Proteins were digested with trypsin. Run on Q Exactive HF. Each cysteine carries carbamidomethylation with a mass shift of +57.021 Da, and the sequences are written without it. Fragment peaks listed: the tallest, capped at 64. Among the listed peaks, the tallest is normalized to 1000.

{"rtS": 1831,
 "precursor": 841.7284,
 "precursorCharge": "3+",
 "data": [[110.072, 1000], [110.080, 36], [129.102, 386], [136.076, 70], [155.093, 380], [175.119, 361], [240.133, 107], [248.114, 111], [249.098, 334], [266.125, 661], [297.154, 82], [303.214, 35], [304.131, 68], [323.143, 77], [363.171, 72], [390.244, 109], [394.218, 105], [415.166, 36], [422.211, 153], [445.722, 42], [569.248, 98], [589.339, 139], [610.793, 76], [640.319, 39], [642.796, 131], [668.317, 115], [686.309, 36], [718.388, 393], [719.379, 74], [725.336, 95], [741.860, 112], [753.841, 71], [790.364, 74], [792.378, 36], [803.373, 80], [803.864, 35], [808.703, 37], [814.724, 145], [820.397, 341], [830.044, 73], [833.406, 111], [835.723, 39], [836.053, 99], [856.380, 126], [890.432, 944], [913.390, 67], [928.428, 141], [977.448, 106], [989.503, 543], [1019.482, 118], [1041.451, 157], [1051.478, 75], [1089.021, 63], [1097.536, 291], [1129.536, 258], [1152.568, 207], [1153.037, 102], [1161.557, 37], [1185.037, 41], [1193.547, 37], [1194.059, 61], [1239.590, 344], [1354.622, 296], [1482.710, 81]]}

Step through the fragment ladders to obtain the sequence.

The precursor, m/z 841.7284 with charge state 3+, has neutral mass 2522.163 Da.

The y series goes from the C-terminus, and its starting value is water plus a proton (19.018):
y1 175.119: +156.101 = R
y2 303.214: +128.095 = K
y3 390.244: +87.030 = S
y5 589.339: +199.095 = a gap that could be A + Q
y6 718.388: +129.049 = E
y7 833.406: +115.018 = D
y8 890.432: +57.026 = G
y9 989.503: +99.071 = V
y10 1152.568: +163.065 = Y
y11 1239.590: +87.022 = S
y12 1354.622: +115.032 = D
y13 1482.710: +128.088 = K
Last y -> MH+ (whole peptide): 1040.46 = a gap (residues unknown)

b ladder from the N-terminus, baseline proton = 1.007:
b2 266.125: +265.118 = a gap that could be H + Q
b3 323.143: +57.018 = G
b4 422.211: +99.068 = V
b5 569.248: +147.037 = M(+15.99)
b6 668.317: +99.069 = V
b7 725.336: +57.019 = G
b8 856.380: +131.044 = M
b9 913.390: +57.010 = G
b10 1041.451: +128.061 = Q

The steps fix [265.118 Da]GVM(ox)VGMGQKDSYVGDE[199.095 Da]SKR, where a mass stands for residues that they leave open.

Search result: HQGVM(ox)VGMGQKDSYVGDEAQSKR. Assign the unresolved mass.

- HQ: calculated 265.117, observed 265.118
- AQ: calculated 199.096, observed 199.095
The whole peptide comes to 2522.164 Da, against 2522.163 measured.

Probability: 0.99
Matched peaks: 175.119 (y1); 303.214 (y2); 390.244 (y3); 589.339 (y5); 718.388 (y6); 833.406 (y7); 890.432 (y8); 445.722 (y8(2+)); 989.503 (y9); 1152.568 (y10); 1239.590 (y11); 1354.622 (y12); 1482.710 (y13); 741.860 (y13(2+)); 928.428 (y17(2+)); 1051.478 (y19(2+)); 1129.536 (y21(2+)); 1193.547 (y22(2+)); 266.125 (b2); 323.143 (b3); 422.211 (b4); 569.248 (b5); 668.317 (b6); 725.336 (b7); 363.171 (b7(2+)); 856.380 (b8); 913.390 (b9); 1041.451 (b10); 642.796 (b12(2+)); 686.309 (b13(2+)); 1019.482 (y19-64(2+)); 1161.557 (y22-64(2+)); 1185.037 (y22-17(2+)); 248.114 (b2-18); 249.098 (b2-17); 792.378 (b8-64); 394.218 (a4); 640.319 (a6); 820.397 (prec-64(3+)); 835.723 (prec-18(3+)); 836.053 (prec-17(3+)); 304.131 (int(GVM(ox))); 110.072 (H immonium); 136.076 (Y immonium); 1194.059 (y22(2+) iso1)